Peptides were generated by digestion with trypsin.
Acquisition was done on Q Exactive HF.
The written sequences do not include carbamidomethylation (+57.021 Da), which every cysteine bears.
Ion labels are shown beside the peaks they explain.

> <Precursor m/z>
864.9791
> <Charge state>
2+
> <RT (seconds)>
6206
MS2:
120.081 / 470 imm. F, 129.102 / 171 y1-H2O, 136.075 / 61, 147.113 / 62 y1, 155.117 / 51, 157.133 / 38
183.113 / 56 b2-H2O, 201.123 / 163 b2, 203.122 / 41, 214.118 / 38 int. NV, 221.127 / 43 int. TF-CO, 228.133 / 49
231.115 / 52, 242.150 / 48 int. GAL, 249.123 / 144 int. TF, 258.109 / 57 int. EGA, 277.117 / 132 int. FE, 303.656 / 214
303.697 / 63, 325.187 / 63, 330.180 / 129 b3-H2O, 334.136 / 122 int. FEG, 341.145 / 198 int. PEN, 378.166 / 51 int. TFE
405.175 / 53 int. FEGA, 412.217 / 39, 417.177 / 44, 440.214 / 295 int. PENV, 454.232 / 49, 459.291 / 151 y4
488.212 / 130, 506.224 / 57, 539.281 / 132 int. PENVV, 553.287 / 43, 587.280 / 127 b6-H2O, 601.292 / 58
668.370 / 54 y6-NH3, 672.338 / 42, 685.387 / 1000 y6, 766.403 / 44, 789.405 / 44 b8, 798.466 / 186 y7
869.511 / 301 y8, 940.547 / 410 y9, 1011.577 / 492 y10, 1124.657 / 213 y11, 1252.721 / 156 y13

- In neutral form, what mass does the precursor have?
  Applying (m/z − 1.00728) × 2 yields 1727.944 Da.

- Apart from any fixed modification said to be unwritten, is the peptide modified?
  No, none.

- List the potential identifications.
  VTFEGALAAALPENVVK
Probability correct: 99%
Runners-up: nothing close

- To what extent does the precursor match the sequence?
  Since the calculated m/z is 864.9802, the error works out to -1.2 ppm.

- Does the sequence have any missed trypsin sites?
  The peptide contains none.

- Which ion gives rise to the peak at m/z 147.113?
  m/z: 147.113 | Ion: y1 | Description: the last residue (K), charge 1+